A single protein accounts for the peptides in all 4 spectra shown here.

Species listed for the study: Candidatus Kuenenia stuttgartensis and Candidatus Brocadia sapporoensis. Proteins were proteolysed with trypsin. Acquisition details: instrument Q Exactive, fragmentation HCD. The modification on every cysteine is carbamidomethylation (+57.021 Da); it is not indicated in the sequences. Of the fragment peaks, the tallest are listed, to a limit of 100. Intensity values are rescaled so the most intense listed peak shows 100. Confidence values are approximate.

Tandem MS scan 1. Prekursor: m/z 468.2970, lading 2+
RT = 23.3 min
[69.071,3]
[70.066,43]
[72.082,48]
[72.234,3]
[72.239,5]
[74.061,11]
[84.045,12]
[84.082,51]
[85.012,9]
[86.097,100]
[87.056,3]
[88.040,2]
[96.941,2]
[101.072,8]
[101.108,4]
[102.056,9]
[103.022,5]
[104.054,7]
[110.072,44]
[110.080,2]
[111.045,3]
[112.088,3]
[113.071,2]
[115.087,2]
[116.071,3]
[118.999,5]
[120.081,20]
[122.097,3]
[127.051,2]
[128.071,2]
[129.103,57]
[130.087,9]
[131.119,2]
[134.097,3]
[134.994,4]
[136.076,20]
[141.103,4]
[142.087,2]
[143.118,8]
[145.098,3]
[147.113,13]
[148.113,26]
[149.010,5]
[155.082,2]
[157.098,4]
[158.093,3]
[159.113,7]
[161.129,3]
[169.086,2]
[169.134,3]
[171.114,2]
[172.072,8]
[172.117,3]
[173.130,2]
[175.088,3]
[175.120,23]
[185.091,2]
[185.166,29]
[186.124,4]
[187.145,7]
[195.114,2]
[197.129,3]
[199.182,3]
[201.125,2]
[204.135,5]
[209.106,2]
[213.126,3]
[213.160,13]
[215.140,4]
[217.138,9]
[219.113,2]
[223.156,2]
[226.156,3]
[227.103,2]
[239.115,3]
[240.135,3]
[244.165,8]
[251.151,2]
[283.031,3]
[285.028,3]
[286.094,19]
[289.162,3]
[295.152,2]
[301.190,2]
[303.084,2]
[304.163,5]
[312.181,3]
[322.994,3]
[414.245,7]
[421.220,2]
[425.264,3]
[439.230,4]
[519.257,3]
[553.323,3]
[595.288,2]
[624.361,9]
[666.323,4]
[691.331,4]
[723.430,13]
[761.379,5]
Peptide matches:
* VIVAQLHR	near certain, 99%
Annotated peaks: imm(V) 72.082, imm(Q-NH3) 84.045, imm(L/I) 86.097, imm(Q) 101.072, imm(H) 110.072, imm(R-NH3) 112.088, y1-NH3 158.093, y1 175.120, a2 185.166, b2 213.160, y2-NH3 295.152, y2 312.181, y3 425.264, y4 553.323, y5 624.361, y6 723.430

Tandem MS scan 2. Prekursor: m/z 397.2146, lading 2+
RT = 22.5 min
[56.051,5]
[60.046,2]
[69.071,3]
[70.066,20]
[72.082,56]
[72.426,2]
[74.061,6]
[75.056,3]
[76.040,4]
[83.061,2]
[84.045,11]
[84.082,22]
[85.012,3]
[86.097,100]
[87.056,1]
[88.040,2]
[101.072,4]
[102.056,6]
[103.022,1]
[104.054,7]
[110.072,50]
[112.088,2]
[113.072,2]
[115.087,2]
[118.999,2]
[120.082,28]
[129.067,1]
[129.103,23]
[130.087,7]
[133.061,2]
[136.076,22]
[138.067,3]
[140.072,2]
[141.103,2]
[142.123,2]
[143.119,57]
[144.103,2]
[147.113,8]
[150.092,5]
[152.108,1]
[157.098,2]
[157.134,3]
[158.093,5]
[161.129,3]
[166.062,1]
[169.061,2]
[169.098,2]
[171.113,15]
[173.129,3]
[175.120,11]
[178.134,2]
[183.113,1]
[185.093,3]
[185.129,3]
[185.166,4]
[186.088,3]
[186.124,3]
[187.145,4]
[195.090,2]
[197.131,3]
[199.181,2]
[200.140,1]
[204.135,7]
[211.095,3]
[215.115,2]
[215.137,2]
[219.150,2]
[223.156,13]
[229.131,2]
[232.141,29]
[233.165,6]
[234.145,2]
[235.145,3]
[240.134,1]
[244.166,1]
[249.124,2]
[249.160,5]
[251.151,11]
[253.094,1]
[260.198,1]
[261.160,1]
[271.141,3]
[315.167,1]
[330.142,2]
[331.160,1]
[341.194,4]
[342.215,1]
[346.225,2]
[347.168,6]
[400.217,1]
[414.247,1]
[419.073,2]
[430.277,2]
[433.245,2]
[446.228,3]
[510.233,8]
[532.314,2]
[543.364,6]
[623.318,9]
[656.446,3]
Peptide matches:
* AVLYDGR	very likely, 95%
Annotated peaks: imm(V) 72.082, imm(L/I) 86.097, imm(D) 88.040, imm(R-NH3) 112.088, imm(Y) 136.076, a2 143.119, y1-NH3 158.093, b2 171.113, y1 175.120, y2-NH3 215.115, y2 232.141, y3-NH3 330.142, y3 347.168, y4 510.233, y5 623.318

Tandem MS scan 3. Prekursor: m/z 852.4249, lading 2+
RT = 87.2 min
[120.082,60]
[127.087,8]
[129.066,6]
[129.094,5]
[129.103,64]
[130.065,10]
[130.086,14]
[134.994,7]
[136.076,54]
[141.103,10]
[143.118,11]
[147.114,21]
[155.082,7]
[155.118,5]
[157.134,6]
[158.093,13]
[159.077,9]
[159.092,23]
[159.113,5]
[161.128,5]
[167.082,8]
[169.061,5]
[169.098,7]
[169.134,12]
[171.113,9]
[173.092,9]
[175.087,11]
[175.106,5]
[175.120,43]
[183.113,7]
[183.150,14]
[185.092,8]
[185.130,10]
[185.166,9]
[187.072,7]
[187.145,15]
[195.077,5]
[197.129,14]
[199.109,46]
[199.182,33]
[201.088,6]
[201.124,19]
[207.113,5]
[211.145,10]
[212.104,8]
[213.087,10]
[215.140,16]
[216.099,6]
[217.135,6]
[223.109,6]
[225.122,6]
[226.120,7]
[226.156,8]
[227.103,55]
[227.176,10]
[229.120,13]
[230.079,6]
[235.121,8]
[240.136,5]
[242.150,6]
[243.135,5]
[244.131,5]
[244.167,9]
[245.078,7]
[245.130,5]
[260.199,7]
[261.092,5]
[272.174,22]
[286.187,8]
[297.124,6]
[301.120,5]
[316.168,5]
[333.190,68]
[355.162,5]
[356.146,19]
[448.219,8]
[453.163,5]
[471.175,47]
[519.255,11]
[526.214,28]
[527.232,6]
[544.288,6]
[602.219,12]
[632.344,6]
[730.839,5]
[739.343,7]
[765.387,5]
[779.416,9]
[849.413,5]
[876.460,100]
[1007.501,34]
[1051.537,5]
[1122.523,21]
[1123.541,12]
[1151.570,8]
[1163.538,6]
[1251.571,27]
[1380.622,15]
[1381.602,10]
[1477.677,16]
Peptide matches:
* ILPEEDMPFLADGTR	near certain, 99%
Annotated peaks: imm(F) 120.082, y1-NH3 158.093, y1 175.120, a2 199.182, b2 227.176, y3-NH3 316.168, y3 333.190, int(PEE) 356.146, y4 448.219, int(PEED) 471.175, y5 519.255, int(PEEDM) 602.219, y6 632.344, y13-NH3^2+ 730.839, y13^2+ 739.343, y7 779.416, y8 876.460, y9 1007.501, y10 1122.523, y11 1251.571, y12 1380.622, y13 1477.677

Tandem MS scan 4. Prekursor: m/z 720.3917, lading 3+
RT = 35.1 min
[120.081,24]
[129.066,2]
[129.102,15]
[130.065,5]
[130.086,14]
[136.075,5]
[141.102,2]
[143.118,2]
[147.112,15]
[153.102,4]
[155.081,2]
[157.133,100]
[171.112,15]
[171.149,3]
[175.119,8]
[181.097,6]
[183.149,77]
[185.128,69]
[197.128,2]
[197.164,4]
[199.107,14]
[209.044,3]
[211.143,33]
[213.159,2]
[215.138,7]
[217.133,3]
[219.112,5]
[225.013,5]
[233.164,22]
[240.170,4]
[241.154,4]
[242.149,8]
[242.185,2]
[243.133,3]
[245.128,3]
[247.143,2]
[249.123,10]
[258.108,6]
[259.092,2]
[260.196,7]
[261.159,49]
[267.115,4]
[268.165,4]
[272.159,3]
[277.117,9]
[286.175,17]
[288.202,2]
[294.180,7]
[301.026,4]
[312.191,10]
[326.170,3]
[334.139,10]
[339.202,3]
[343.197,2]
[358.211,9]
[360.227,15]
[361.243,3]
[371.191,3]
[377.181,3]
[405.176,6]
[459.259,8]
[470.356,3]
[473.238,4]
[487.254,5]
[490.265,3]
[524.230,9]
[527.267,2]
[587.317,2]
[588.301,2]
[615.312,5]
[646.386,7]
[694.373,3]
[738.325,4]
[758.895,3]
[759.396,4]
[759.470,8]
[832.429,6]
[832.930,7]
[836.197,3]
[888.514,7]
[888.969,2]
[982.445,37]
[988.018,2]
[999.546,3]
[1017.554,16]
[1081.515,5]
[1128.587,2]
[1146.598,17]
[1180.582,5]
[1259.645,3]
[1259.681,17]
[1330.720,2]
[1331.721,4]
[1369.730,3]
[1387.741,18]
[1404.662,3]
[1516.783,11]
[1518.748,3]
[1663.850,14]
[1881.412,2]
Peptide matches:
* AITPIFEGALEEEIRETLK	near certain, 99%
Annotated peaks: imm(F) 120.081, int(GA) 129.066, y1-H2O 129.102, y1-NH3 130.086, y1 147.112, a2 157.133, int(TP-CO) 171.112, int(TP-H2O) 181.097, int(PI-CO) 183.149, b2 185.128, int(IT-H2O) 197.128, int(TP) 199.107, int(PI) 211.143, int(IT) 215.138, int(IF-CO) 233.164, int(GAL) 242.149, y2-H2O 242.185, int(LE) 243.133, int(FE-CO) 249.123, int(EGA) 258.108, int(EE) 259.092, y2 260.196, int(IF) 261.159, b3-H2O 268.165, int(FE) 277.117, b3 286.175, int(ITP-H2O) 294.180, int(ITP) 312.191, int(FEG) 334.139, int(PIF) 358.211, y3 361.243, int(EGAL) 371.191, int(FEGA) 405.176, int(TPIF) 459.259, int(PIFE) 487.254, int(PIFEGA) 615.312, y5 646.386, y12^2+ 694.373, y13^2+ 758.895, y13^2+ 13C 759.396, y6 759.470, y14^2+ 832.429, y14^2+ 13C 832.930, y7 888.514, y15^2+ 888.969, y17^2+ 988.018, y8-H2O 999.546, y8 1017.554, y9-H2O 1128.587, y9 1146.598, y10 1259.681, y11 1330.720, y11 13C 1331.721, y12-H2O 1369.730, y12 1387.741, y13 1516.783, y14 1663.850

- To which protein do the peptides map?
  DNA-directed RNA polymerase subunit beta (rpoB, Q1Q128, Kuenenia stuttgartiensis).

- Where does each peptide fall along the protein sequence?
  VIVAQLHR (129-136), ILPEEDMPFLADGTR (1014-1028), AITPIFEGALEEEIRETLK (1063-1081), AVLYDGR (1091-1097).

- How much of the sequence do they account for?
  Residue count: 49 covered of 1230 total (4%).